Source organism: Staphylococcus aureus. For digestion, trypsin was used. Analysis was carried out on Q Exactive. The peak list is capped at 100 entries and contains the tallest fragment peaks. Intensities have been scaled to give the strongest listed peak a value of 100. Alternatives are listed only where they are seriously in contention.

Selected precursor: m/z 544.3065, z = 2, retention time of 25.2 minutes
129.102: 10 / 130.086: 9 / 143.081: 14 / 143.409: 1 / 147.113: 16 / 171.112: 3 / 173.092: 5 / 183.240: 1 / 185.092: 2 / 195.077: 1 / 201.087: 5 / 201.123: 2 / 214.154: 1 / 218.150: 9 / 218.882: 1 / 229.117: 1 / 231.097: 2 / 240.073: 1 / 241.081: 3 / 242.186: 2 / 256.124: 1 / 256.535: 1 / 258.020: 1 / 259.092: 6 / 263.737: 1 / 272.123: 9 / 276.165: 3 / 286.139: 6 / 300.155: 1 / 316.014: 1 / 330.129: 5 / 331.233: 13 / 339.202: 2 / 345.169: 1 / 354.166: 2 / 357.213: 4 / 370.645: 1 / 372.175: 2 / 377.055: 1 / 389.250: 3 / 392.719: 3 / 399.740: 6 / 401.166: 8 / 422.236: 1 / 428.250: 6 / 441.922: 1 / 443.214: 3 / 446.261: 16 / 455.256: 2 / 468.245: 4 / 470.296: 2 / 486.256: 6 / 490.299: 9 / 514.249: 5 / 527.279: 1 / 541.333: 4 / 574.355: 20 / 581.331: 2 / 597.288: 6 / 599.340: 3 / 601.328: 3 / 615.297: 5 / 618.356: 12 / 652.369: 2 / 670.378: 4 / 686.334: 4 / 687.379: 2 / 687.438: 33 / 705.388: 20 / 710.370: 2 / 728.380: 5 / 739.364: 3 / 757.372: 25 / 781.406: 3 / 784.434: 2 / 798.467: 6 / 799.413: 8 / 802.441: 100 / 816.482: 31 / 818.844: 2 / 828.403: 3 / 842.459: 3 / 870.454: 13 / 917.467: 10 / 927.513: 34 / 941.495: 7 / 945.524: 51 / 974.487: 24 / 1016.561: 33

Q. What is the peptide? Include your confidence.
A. AAEELKDIAK (0.90)

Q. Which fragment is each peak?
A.
ion	m/z
y(8)	945.524
y(8)-H2O	927.513
y(6)	687.438
y(9)	1016.561
y(7)	816.482
b(7)	757.372
y(5)	574.355
y(1)	147.113
y(4)	446.261
b(2)	143.081
y(3)	331.233
b(8)	870.454
y(1)-H2O	129.102
y(1)-NH3	130.086
y(2)	218.150
b(3)	272.123
b(4)	401.166
b(9)	941.495
a(5)	486.256
y(7)-H2O	798.467
y(7)-H2O^2	399.740
internal-EE	259.092
y(4)-H2O	428.250
internal-AEE	330.129
internal-AE-CO	173.092
b(5)	514.249
internal-AE	201.087
internal-LKD	357.213
internal-EE-H2O	241.081
b(7)-H2O	739.364
internal-AEEL	443.214
a(8)	842.459
internal-EEL	372.175
internal-EE-CO	231.097
y(2)-NH3	201.123
internal-LK	242.186
internal-EEL-H2O	354.166
internal-LKDI	470.296
internal-DIA	300.155
internal-DI	229.117
Likely co-fragmented peptide: IGDPSQTITR (2+, m/z 544.29): b(2) 171.112, y(2) 276.165, b(3) 286.139, y(3) 389.250, y(4) 490.299, y(5) 618.356, y(6) 705.388, y(7) 802.441, y(8) 917.467, y(9) 974.487